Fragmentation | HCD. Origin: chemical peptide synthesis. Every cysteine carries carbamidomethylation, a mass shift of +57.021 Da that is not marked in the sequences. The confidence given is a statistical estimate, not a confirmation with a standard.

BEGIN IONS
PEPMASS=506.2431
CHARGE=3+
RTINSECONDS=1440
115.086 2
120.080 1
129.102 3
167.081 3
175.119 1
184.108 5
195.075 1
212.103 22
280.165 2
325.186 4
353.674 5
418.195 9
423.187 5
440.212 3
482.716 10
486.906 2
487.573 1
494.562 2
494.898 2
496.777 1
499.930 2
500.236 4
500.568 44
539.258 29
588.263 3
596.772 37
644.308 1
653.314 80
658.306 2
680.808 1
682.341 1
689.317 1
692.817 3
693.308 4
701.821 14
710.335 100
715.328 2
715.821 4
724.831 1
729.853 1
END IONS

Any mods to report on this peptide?
No, there is none to report.

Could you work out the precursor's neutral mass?
Applying (m/z − 1.00728) × 3 yields 1515.707 Da.

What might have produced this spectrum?
PNLDLEETCNRR (0.99)

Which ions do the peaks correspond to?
[(710.335, "y(11)++"), (653.314, "y(10)++"), (500.568, "parent-NH3+++"), (596.772, "y(9)++"), (539.258, "y(8)++"), (212.103, "b(2)"), (701.821, "y(11)-NH3++"), (482.716, "y(7)++"), (418.195, "y(6)++"), (353.674, "y(5)++"), (423.187, "b(4)-NH3"), (184.108, "a(2)"), (325.186, "b(3)"), (500.236, "parent-H2O+++"), (440.212, "b(4)"), (588.263, "y(4)-NH3"), (175.119, "y(1)"), (689.317, "y(5)-NH3"), (195.075, "b(2)-NH3"), (644.308, "y(10)-H2O++"), (682.341, "b(6)")]